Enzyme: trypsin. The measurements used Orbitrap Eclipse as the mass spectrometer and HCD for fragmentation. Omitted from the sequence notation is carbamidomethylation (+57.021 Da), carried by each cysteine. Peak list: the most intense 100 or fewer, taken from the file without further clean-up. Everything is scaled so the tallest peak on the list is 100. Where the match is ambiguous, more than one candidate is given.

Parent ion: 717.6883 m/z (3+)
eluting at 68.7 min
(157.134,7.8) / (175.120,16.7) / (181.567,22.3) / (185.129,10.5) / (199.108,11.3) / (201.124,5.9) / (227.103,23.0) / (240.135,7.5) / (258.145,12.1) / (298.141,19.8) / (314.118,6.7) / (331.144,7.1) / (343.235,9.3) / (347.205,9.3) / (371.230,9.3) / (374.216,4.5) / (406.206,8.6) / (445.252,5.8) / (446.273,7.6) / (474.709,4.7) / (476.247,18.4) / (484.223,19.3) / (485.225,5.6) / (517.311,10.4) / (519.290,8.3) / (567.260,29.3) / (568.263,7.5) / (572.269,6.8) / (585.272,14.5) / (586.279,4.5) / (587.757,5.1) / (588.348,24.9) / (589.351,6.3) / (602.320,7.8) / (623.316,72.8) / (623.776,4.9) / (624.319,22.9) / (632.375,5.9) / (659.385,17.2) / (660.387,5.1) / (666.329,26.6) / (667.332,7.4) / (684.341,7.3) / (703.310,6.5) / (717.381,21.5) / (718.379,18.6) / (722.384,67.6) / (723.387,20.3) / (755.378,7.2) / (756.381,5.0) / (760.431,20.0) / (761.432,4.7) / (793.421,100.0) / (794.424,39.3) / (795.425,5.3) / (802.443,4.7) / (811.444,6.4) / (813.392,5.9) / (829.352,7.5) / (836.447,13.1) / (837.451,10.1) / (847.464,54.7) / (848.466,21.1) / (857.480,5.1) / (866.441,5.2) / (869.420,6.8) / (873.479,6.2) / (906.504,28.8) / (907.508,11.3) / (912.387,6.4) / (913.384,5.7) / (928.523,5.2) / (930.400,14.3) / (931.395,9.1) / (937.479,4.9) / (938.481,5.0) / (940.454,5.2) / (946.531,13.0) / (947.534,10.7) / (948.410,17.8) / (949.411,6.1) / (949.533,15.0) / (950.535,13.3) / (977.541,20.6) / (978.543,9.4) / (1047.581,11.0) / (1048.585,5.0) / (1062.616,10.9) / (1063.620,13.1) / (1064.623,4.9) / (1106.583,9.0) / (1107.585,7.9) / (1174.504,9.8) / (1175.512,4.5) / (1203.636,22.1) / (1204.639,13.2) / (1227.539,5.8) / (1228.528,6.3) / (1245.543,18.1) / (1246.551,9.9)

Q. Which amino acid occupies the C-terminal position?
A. Arginine, i.e. R.

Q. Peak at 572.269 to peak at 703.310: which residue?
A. The residue mass of methionine (M) is 131.040, which matches the gap of 131.041.

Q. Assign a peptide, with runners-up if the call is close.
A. IAEGSNMGSTPEAIAVFETAR (very strong)

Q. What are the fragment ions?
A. 157.134: a2; 175.120: y1; 185.129: b2; 199.108: TP internal; 227.103: PE internal; 298.141: PEA internal; 347.205: y3; 476.247: y4; 572.269: b6; 602.320: y11^2; 623.316: y5; 624.319: y5 M+1; 703.310: b7; 722.384: y6; 723.387: y6 M+1; 793.421: y7; 794.424: y7 M+1; 795.425: y7 M+2; 829.352: b9-H2O; 906.504: y8; 907.508: y8 M+1; 930.400: b10-H2O; 948.410: b10; 949.411: b10 M+1; 977.541: y9; 978.543: y9 M+1; 1106.583: y10; 1107.585: y10 M+1; 1174.504: b12; 1175.512: b12 M+1; 1203.636: y11; 1204.639: y11 M+1; 1227.539: b13-H2O; 1245.543: b13; 1246.551: b13 M+1

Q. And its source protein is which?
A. NADP-specific glutamate dehydrogenase 1 (GDH1, P07262), residues 335 to 355.